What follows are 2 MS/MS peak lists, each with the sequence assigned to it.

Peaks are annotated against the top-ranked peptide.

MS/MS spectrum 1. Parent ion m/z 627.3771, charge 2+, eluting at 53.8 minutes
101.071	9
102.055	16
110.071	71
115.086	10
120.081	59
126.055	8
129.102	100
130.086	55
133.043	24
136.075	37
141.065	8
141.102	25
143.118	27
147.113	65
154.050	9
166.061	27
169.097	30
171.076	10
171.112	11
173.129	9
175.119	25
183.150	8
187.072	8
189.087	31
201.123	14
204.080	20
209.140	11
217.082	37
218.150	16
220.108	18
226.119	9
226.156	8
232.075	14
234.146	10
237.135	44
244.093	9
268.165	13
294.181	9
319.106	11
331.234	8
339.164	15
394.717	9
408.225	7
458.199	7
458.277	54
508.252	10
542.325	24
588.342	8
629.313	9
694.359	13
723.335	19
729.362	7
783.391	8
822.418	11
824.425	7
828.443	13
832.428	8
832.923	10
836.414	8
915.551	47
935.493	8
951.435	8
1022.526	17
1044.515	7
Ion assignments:
y1+ 147.113
y2+ 234.146
y8+ 915.551
y8++ 458.277
y10++ 542.325
b2+ 171.112
b3+ 268.165
y1-H2O+ 129.102
y1-NH3+ 130.086
a2+ 143.118
imm E 102.055
Sequence: GLPAPIEKTISK
Chance of being right: 90%
Alternatives: none found
PTMs: none
Stretches of unproven order: G1-L2, P5-I10

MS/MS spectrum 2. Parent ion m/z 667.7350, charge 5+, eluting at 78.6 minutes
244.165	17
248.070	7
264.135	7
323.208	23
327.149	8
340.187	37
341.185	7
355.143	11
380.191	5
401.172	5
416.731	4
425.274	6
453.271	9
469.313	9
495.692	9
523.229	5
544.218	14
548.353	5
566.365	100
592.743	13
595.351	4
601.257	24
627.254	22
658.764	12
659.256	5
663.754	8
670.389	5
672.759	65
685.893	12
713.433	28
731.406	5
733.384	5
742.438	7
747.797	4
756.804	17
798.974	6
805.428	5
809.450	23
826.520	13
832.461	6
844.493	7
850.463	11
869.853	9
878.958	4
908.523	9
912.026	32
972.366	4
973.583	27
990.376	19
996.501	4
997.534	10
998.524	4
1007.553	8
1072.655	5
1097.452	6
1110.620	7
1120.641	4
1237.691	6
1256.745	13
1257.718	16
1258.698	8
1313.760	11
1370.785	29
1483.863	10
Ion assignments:
y2+ 244.165
y4+ 469.313
y5+ 566.365
y6+ 713.433
y7+ 826.520
y8+ 973.583
y9+ 1072.655
y11+ 1256.745
y12+ 1313.760
y13+ 1370.785
y13++ 685.893
y14+ 1483.863
y14++ 742.438
y15++ 798.974
y17++ 912.026
b2+ 248.070
b8+ 990.376
b8++ 495.692
b9++ 544.218
b10++ 592.743
b11++ 672.759
b13++ 756.804
b15++ 869.853
b8-H2O+ 972.366
b11-H2O++ 663.754
b13-H2O++ 747.797
PPK internal 323.208
PEL internal 340.187
C[+57.0215]PP internal 355.143
PELL internal 453.271
Sequence: SC[+57.0215]DKTHTC[+57.0215]PPC[+57.0215]PAPELLGGPSVFLFPPKPK
Chance of being right: 99%
Alternatives: none found
PTMs: carbamidomethylation on C2, carbamidomethylation on C8 and carbamidomethylation on C11
Stretches of unproven order: S1-C2, D3-C8, P12-A13, P14-E15, P20-S21, P27-K28, P29-K30

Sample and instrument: The sample is from Homo sapiens. Human fingertip amputations were treated with a silicone finger cap with a reservoir from which wound fluid was collected at regular intervals during regeneration. Wound fluid proteomes were profiled by gel-based LC-MS/MS to characterize four clinically defined regeneration phases (coagulation, hypergranulation, proliferation, epithelialization). Each wound fluid sample was separated on a gel and cut into several regions that were measured separately. Wound fluid proteins separated by gel; gel regions excised, reduced, alkylated, in-gel trypsin digested; retention time peptide standards spiked; nano-LC with trap column, 90 min gradient; Q Exactive HF data-dependent acquisition, label-free. The sample: material: wound fluid; clinical group: fingertip amputation wound; treatment: silicone finger cap. For digestion, trypsin was used. Data acquired on Q Exactive HF.